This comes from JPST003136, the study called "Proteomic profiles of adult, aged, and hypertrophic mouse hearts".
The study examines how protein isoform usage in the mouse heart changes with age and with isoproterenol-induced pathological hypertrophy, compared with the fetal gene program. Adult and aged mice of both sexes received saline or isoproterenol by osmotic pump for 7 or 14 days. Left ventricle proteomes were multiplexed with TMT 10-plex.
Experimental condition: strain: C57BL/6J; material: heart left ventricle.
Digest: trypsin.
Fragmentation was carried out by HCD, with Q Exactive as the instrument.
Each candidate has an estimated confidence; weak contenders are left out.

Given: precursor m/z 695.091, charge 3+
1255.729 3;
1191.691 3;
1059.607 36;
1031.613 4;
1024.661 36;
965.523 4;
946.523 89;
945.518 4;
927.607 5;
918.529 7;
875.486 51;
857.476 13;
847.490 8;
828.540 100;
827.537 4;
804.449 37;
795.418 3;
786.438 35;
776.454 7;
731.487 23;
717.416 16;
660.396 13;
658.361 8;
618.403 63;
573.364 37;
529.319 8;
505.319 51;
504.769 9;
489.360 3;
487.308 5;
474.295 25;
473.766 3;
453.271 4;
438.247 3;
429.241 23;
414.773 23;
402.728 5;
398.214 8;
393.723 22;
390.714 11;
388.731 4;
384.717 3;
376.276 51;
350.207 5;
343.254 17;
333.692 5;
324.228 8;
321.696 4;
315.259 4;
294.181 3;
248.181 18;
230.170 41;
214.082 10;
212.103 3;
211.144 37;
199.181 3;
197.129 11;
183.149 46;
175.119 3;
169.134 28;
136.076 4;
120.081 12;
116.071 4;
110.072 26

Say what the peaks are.
mz,ion
376.276,y(1) +K[TMT6plex]
505.319,y(2) +E
618.403,y(3) +L
731.487,y(4) +L
828.540,y(5) +P
414.773,y(5)++
927.607,y(6) +V
1024.661,y(7) +P
343.254,b(1) +[TMT6plex]-L
474.295,b(2) +M
573.364,b(3) +V
660.396,b(4) +S
717.416,b(5) +G
804.449,b(6) +S
875.486,b(7) +A
946.523,b(8) +A
1059.607,b(9) +L
1255.729,b(11) +PV
487.308,y(2)-H2O
786.438,b(6)-H2O
857.476,b(7)-H2O
315.259,a(1)
776.454,a(6)
847.490,a(7)
918.529,a(8)
1031.613,a(9)
169.134,internal-PV-CO
183.149,internal-LP-CO
197.129,internal-PV
211.144,internal-LP
294.181,internal-PVP
324.228,internal-PLL
453.271,internal-PLLE
230.170,tag ion

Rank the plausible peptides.
[TMT6plex]-LMVSGSAALPVPLLEK[TMT6plex] (prob. 0.99)

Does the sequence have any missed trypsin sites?
No, none.

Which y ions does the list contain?
y1, y2, y3, y4, y5, y6 and y7.